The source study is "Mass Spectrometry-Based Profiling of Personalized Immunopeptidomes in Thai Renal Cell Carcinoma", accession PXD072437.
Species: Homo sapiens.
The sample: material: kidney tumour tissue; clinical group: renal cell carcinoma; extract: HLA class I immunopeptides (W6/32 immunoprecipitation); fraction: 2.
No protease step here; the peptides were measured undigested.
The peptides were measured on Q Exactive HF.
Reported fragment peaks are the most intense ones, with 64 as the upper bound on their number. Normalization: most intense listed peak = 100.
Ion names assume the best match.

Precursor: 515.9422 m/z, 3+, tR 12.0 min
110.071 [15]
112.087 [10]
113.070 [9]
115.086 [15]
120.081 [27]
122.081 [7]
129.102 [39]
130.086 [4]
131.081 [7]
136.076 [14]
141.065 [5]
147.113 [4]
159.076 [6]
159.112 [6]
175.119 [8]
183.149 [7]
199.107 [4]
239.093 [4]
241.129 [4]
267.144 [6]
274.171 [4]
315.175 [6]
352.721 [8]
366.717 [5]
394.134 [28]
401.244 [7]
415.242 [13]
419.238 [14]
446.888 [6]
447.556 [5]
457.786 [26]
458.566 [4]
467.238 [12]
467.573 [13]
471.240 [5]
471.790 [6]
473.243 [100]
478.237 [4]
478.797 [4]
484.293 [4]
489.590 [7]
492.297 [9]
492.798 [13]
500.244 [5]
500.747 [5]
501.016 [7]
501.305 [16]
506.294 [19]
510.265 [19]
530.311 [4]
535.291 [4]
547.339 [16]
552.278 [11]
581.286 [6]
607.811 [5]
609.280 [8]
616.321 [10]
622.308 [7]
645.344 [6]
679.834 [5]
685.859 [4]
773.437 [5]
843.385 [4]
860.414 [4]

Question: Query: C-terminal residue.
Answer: Residue: lysine (K).

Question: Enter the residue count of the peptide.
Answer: Peptide length = 12 residues.

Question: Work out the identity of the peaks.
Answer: y1 at 147.113; y4 at 547.339; y4^2 at 274.171; y9^2 at 616.321; b2 at 159.076; b3 at 315.175; b4 at 478.237; b5 at 609.280; b7 at 843.385; b8^2 at 500.244; b10^2 at 622.308; y1-18 at 129.102; y1-17 at 130.086; y4-17 at 530.311; y6-17 at 773.437; y9-17^2 at 607.811; y10-17^2 at 685.859; b2-18 at 141.065; a2 at 131.081; a5 at 581.286; precursor-17^3 at 510.265; Imm-R-17 at 112.087; Imm-F at 120.081; Imm-Y at 136.076; b8^2 13C at 500.747

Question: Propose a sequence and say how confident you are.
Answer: {"GTRYMFSRPFRK": "almost certain"}

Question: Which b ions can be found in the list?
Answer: b2, b3, b4, b5, b7, b8 and b10.

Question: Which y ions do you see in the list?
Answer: y1, y4 and y9.